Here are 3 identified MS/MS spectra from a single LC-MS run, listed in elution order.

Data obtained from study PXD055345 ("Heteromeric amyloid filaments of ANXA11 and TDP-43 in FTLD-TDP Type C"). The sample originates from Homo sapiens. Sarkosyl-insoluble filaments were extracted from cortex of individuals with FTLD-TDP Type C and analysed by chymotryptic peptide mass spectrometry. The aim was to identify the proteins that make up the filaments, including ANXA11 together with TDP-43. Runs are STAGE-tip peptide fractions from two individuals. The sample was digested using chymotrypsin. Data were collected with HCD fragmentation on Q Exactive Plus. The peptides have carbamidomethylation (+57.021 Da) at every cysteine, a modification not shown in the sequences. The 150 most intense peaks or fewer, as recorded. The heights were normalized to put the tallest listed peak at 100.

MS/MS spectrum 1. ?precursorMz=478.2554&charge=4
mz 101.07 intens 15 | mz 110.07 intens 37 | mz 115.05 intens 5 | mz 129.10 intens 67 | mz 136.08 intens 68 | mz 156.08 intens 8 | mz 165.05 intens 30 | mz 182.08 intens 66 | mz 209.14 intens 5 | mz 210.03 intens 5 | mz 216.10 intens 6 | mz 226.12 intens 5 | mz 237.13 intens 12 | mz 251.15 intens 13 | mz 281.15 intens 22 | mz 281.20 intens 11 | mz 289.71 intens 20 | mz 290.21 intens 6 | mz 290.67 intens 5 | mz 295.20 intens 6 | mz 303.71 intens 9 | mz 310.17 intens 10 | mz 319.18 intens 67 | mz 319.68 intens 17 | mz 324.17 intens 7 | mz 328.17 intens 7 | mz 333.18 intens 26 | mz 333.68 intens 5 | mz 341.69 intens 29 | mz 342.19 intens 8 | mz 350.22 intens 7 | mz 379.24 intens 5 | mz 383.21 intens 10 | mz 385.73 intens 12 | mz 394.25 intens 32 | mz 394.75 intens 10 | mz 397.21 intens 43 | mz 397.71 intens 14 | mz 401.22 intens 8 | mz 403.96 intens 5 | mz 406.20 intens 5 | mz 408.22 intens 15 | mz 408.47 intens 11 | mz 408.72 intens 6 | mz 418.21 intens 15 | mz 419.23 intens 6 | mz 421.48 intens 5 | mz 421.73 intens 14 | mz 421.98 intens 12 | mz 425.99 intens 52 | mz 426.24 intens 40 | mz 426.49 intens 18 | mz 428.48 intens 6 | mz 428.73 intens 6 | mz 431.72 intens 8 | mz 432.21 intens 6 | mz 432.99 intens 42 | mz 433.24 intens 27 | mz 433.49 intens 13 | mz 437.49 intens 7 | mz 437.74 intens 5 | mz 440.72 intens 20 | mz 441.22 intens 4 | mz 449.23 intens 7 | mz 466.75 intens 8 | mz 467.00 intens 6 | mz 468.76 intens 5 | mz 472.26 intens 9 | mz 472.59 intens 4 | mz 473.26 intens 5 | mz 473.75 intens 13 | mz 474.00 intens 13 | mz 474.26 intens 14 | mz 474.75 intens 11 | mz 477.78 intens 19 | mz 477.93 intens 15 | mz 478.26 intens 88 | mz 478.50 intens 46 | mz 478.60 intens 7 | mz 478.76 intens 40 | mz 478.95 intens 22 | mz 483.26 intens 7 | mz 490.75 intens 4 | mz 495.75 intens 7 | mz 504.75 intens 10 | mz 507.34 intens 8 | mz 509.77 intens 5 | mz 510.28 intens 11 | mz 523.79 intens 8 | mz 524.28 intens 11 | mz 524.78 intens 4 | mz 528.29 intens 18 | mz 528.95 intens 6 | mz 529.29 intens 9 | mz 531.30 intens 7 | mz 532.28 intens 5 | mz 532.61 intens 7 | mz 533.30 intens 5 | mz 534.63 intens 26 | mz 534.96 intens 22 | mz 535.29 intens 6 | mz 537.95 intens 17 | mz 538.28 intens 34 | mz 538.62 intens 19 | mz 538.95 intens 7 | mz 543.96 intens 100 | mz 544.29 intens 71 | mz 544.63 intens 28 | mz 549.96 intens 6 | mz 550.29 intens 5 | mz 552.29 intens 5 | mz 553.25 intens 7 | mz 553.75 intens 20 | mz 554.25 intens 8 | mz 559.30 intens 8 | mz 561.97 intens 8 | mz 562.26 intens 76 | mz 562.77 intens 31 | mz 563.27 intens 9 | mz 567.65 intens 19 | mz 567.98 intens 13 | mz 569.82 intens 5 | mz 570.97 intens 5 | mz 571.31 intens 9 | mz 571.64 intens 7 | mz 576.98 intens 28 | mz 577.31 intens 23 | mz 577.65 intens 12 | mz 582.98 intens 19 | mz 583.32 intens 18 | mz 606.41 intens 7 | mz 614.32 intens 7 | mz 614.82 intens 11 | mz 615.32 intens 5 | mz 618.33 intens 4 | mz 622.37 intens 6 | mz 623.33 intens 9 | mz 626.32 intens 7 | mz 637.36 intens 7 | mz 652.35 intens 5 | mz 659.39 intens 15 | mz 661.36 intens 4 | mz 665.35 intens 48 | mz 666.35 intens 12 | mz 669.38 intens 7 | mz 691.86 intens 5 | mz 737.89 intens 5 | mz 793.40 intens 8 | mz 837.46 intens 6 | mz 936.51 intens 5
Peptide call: GGGRISHQSQDKKIHVY (prob. 0.99)
Matched intensity: 55%
Marked peaks:
182.08  y1
281.15  y2
418.21  y3
531.30  y4
659.39  y5
394.25  y6²⁺
559.30  y9²⁺
623.33  y10²⁺
691.86  y11²⁺
618.33  y16³⁺
115.05  b2
328.17  b4
528.29  b6
665.35  b7
333.18  b7²⁺
793.40  b8
397.21  b8²⁺
440.72  b9²⁺
504.75  b10²⁺
562.26  b11²⁺
626.32  b12²⁺
543.96  b15³⁺
576.98  b16³⁺
385.73  y6-NH3²⁺
614.32  y10-H2O²⁺
614.82  y10-NH3²⁺
156.08  b4-NH3²⁺
510.28  b6-H2O
324.17  b7-H2O²⁺
431.72  b9-H2O²⁺
432.21  b9-NH3²⁺
495.75  b10-H2O²⁺
553.25  b11-H2O²⁺
553.75  b11-NH3²⁺
737.89  b14-H2O²⁺
637.36  a7
473.75  precursor-H2O⁴⁺
474.00  precursor-NH3⁴⁺
478.26  precursor⁴⁺
209.14  internal HV-CO
216.10  internal QS
237.13  internal HV
251.15  internal IH
350.22  internal IHV
379.24  internal KIH
507.34  internal KKIH
101.07  immonium Q
110.07  immonium H
136.08  immonium Y
333.68  b7²⁺ isotope
394.75  y6²⁺ isotope
397.71  b8²⁺ isotope
441.22  b9²⁺ isotope
474.26  precursor-NH3⁴⁺ isotope
478.50  precursor⁴⁺ isotope
478.76  precursor⁴⁺ 2nd isotope
544.29  b15³⁺ isotope
544.63  b15³⁺ 2nd isotope
554.25  b11-NH3²⁺ isotope
562.77  b11²⁺ isotope
563.27  b11²⁺ 2nd isotope
577.31  b16³⁺ isotope
577.65  b16³⁺ 2nd isotope
666.35  b7 isotope

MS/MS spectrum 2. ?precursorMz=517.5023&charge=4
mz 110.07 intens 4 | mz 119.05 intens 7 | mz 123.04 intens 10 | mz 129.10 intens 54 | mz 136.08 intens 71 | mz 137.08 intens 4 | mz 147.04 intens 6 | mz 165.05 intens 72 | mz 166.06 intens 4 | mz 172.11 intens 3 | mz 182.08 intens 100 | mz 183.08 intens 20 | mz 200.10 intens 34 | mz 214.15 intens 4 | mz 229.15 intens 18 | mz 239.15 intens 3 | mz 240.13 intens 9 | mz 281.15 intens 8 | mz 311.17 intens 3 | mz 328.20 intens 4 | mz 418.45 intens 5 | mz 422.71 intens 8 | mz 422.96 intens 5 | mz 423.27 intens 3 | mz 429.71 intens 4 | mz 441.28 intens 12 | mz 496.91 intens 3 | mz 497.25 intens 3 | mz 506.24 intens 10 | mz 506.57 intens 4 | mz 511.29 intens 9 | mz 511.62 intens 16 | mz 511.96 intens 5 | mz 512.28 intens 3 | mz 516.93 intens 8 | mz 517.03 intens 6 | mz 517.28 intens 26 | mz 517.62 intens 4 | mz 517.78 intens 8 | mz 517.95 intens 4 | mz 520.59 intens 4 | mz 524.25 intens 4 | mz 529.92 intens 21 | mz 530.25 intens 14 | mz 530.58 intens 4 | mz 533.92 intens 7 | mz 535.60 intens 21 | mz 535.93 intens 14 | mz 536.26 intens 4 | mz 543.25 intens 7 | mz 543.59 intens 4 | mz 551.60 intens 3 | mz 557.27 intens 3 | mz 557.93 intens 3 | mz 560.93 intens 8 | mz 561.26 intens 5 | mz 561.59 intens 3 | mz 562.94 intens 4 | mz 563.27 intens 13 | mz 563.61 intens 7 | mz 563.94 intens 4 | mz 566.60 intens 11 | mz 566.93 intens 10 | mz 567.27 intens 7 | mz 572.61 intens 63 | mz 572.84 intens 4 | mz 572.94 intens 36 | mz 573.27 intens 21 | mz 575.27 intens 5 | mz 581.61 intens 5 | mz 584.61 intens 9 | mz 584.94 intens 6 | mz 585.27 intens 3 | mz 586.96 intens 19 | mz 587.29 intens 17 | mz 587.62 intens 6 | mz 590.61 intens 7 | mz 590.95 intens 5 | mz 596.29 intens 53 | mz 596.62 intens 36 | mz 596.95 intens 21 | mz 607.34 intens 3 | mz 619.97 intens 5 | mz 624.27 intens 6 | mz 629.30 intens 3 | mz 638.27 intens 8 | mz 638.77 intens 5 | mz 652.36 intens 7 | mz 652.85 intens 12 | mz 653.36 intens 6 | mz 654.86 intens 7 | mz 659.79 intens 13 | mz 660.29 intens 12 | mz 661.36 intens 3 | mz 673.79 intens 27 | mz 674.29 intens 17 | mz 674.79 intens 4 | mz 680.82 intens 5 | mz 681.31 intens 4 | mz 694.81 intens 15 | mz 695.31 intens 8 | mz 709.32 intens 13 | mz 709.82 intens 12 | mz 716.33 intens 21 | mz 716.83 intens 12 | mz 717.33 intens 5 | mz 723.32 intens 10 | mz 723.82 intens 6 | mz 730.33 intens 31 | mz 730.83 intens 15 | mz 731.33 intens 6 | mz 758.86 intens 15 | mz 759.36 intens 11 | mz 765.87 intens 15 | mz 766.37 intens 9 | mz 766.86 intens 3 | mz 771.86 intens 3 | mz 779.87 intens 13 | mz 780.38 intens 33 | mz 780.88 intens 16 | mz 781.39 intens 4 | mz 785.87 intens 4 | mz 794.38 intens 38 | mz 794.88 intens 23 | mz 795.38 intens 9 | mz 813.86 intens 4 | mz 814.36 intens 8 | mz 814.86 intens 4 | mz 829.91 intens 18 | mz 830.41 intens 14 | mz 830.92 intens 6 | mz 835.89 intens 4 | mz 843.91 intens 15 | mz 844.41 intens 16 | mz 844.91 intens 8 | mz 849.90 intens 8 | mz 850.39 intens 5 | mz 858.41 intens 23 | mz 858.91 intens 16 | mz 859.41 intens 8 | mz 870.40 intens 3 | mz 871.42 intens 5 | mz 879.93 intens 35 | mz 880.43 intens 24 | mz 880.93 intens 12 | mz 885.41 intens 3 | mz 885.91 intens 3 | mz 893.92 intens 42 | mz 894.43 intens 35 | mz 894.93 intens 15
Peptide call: AQKIGGSERCPRCSQAVY (prob. 0.90)
Matched intensity: 40%
Marked peaks:
182.08  y1
281.15  y2
813.86  y14²⁺
870.40  y15²⁺
200.10  b2
328.20  b3
441.28  b4
794.38  b14²⁺
529.92  b14³⁺
858.41  b15²⁺
572.61  b15³⁺
893.92  b16²⁺
596.29  b16³⁺
183.08  b2-NH3
311.17  b3-NH3
423.27  b4-H2O
785.87  b14-NH3²⁺
849.90  b15-NH3²⁺
885.41  b16-NH3²⁺
172.11  a2
136.08  immonium Y
137.08  immonium Y isotope
530.25  b14³⁺ isotope
572.94  b15³⁺ isotope
573.27  b15³⁺ 2nd isotope
596.62  b16³⁺ isotope
596.95  b16³⁺ 2nd isotope
794.88  b14²⁺ isotope
795.38  b14²⁺ 2nd isotope
850.39  b15-NH3²⁺ isotope
858.91  b15²⁺ isotope
859.41  b15²⁺ 2nd isotope
885.91  b16-NH3²⁺ isotope
894.43  b16²⁺ isotope
894.93  b16²⁺ 2nd isotope

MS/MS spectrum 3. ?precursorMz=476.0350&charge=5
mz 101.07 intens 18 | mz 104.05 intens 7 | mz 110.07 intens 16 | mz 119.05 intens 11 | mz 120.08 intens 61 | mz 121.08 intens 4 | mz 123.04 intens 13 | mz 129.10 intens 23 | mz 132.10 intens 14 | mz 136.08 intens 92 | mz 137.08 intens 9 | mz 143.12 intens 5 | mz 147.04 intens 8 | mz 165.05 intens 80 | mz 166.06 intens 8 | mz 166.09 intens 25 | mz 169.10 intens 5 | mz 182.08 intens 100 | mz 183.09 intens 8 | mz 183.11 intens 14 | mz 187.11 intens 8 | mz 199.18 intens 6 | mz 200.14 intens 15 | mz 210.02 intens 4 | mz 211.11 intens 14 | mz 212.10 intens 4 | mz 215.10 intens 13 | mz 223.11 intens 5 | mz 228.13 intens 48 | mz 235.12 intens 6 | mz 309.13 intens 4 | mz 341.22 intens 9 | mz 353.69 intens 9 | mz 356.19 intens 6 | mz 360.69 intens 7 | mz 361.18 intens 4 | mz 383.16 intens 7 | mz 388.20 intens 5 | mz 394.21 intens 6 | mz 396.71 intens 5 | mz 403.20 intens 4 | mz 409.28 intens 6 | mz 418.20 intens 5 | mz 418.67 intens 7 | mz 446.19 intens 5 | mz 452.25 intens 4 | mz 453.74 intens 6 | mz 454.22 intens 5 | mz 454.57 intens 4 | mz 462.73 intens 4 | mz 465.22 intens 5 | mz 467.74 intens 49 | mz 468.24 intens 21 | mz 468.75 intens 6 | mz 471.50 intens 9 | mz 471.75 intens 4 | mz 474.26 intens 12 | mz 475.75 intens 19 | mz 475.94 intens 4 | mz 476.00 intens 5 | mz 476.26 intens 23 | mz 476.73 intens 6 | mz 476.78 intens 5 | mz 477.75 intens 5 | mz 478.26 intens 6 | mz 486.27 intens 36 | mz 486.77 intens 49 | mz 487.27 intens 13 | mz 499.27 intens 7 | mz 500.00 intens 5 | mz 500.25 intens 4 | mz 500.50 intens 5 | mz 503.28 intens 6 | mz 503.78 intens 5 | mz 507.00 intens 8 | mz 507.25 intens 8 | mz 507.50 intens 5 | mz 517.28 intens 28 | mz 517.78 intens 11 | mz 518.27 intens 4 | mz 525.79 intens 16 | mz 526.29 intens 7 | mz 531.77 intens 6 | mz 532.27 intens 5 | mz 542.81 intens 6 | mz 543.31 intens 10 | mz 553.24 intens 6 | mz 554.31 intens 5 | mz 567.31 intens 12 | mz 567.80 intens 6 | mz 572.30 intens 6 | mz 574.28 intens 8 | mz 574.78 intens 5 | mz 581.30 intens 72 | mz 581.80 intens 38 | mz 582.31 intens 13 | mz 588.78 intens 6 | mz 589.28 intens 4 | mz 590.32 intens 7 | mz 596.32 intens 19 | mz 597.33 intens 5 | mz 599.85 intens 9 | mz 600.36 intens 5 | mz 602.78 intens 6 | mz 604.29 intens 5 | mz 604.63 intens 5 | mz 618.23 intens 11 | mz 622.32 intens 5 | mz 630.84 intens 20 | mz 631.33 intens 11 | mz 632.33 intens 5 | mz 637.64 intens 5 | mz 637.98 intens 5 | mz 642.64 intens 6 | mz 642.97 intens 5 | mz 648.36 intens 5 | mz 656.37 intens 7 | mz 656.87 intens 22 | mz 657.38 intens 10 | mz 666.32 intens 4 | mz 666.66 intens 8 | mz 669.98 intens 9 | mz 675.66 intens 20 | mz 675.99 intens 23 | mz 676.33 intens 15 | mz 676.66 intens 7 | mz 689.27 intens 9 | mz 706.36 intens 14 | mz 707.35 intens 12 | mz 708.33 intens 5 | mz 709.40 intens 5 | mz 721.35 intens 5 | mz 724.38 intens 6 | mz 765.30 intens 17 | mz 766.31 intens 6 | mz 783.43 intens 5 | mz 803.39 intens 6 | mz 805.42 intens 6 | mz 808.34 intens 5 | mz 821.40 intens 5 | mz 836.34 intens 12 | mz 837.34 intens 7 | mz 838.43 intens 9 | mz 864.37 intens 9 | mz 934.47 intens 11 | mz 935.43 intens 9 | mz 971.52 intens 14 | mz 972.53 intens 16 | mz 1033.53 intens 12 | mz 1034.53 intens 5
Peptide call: VDTPRHVEVQVFGDHHGNAVY (prob. 0.90)
Matched intensity: 41%
Marked peaks:
182.08  y1
721.35  y19³⁺
215.10  b2
706.36  b6
353.69  b6²⁺
805.42  b7
934.47  b8
467.74  b8²⁺
1033.53  b9
517.28  b9²⁺
581.30  b10²⁺
630.84  b11²⁺
637.64  b17³⁺
675.66  b18³⁺
394.21  b7-H2O²⁺
572.30  b10-H2O²⁺
622.32  b11-NH3²⁺
724.38  b13-NH3²⁺
187.11  a2
309.13  internal HGN
446.19  internal HHGN
101.07  immonium Q
110.07  immonium H
120.08  immonium F
136.08  immonium Y
121.08  immonium F isotope
137.08  immonium Y isotope
183.09  y1 isotope
468.24  b8²⁺ isotope
468.75  b8²⁺ 2nd isotope
517.78  b9²⁺ isotope
581.80  b10²⁺ isotope
582.31  b10²⁺ 2nd isotope
637.98  b17³⁺ isotope
675.99  b18³⁺ isotope
676.33  b18³⁺ 2nd isotope
676.66  b18³⁺ 3rd isotope
1034.53  b9 isotope